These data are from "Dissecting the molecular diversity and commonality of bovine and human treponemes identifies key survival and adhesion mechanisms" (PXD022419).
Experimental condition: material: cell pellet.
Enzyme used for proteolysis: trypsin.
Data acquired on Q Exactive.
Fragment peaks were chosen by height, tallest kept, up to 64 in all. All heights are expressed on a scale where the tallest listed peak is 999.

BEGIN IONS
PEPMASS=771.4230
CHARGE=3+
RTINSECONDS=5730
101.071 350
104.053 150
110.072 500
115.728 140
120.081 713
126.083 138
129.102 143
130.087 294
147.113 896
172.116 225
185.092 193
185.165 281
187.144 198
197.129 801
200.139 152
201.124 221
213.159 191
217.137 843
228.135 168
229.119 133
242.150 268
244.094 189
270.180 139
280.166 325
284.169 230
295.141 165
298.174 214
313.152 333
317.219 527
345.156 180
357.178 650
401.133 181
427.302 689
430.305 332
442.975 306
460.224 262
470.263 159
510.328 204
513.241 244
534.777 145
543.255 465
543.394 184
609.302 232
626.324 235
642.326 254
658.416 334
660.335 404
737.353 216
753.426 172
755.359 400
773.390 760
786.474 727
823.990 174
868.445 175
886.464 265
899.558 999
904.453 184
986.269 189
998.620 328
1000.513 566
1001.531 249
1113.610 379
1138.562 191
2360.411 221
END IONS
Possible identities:
#1 QLLDDSTLVTLINIFIDNHK | 0.99
Modifications: none
Molecular formula: C104H170N26O33
Monoisotopic mass: 2311.2424 Da
Precursor error: +2.1 ppm
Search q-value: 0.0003
From protein: Transcription elongation factor GreA (greA, A0A0B7GV08)
Fragment assignments:
y(1) +K: 147.113
y(2) +H: 284.169
y(4) +DN: 513.241
y(5) +I: 626.324
y(6) +F: 773.390
y(8) +NI: 1000.513
y(9) +I: 1113.610
b(2) +QL: 242.150
b(4) +LD: 470.263
b(8): 886.464
y(1)-H2O: 129.102
y(1)-NH3: 130.087
y(5)-NH3: 609.302
b(7)-H2O: 755.359
b(8)-H2O: 868.445
a(1): 101.071
H immonium: 110.072
F immonium: 120.081
Another precursor seems to contribute: MLPTNFTVPSILVIQDIIGIK (3+, m/z 771.45): y(3) 317.219, y(4) 430.305, y(6) 658.416, y(7) 786.474, y(8) 899.558, y(9) 998.620